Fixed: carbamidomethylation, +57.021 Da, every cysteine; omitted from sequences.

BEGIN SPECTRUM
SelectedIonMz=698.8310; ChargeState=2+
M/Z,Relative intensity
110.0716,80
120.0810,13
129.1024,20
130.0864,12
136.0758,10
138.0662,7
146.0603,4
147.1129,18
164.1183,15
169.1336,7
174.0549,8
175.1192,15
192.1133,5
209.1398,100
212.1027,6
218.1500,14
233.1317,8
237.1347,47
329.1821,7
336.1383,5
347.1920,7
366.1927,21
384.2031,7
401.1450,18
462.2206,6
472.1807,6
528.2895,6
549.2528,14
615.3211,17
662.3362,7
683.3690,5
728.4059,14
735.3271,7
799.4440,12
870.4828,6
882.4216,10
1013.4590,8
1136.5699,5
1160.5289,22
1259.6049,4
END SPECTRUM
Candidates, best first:
* HVFMGYLSDEAK [0.99]
Mods: none | Error: -1.3 ppm | Share of listed intensity explained: 73% | Backbone bonds with an ion: 10 of 11
Fragment annotation:
147.1129  y1+
218.1500  y2+
347.1920  y3+
462.2206  y4+
549.2528  y5+
662.3362  y6+
882.4216  y8+
1013.4590  y9+
1160.5289  y10+
1259.6049  y11+
237.1347  b2+
384.2031  b3+
735.3271  b6+
129.1024  y1-H2O+
130.0864  y1-NH3+
329.1821  y3-H2O+
366.1927  b3-H2O+
209.1398  a2+
336.1383  FMG internal
110.0716  immonium H
120.0810  immonium F
136.0758  immonium Y

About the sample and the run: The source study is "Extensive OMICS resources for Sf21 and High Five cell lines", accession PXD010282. Species in the dataset: Spodoptera frugiperda and Trichoplusia ni. Protease: trypsin. The software merged each recognised isotope cluster into one peak at charge 1.